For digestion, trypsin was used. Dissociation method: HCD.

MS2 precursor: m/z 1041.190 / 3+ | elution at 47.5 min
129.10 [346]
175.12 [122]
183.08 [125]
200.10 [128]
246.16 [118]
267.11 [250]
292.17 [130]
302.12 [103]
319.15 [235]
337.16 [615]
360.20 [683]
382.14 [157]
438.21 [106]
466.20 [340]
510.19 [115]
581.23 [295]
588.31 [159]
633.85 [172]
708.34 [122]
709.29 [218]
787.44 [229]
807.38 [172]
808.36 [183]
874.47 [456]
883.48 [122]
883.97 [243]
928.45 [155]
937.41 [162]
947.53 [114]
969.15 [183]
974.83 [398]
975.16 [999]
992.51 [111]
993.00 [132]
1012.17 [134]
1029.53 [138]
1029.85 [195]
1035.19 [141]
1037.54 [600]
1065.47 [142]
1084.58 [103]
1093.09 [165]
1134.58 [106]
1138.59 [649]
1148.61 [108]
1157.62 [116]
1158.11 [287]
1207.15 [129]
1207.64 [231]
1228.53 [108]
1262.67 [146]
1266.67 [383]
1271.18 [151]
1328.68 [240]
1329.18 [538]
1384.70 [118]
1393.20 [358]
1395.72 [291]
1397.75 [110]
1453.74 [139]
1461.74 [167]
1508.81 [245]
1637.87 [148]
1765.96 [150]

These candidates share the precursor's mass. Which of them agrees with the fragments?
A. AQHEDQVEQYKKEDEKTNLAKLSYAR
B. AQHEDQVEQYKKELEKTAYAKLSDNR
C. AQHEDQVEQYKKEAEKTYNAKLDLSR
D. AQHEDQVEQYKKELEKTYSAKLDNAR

D; AQHEDQVEQYKKELEKTYSAKLDNAR.

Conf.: 0.99
Peak labels: {"y1": 175.12, "b2-NH3": 183.08, "b2": 200.10, "y2": 246.16, "internal HE": 267.11, "internal YK": 292.17, "b3-H2O": 319.15, "b3": 337.16, "y3": 360.20, "internal HED": 382.14, "a4": 438.21, "b4": 466.20, "internal QHED": 510.19, "b5": 581.23, "y5": 588.31, "y11++": 633.85, "b6": 709.29, "y7": 787.44, "b13++": 807.38, "b7": 808.36, "y8": 874.47, "y15++": 883.48, "y15++ iso1": 883.97, "b15++": 928.45, "b8": 937.41, "y16++": 947.53, "y24+++": 974.83, "y24+++ iso1": 975.16, "precursor-H2O+++": 1035.19, "y9": 1037.54, "b9": 1065.47, "y18-NH3++": 1084.58, "y18++": 1093.09, "y10": 1138.59, "y19-H2O++": 1148.61, "y19++": 1157.62, "y20++": 1207.15, "b10": 1228.53, "y21-NH3++": 1262.67, "y11": 1266.67, "y21++": 1271.18, "y22++": 1328.68, "y22++ iso1": 1329.18, "y23-NH3++": 1384.70, "y23++": 1393.20, "y12": 1395.72, "y24++": 1461.74, "y13": 1508.81, "y14": 1637.87, "y15": 1765.96}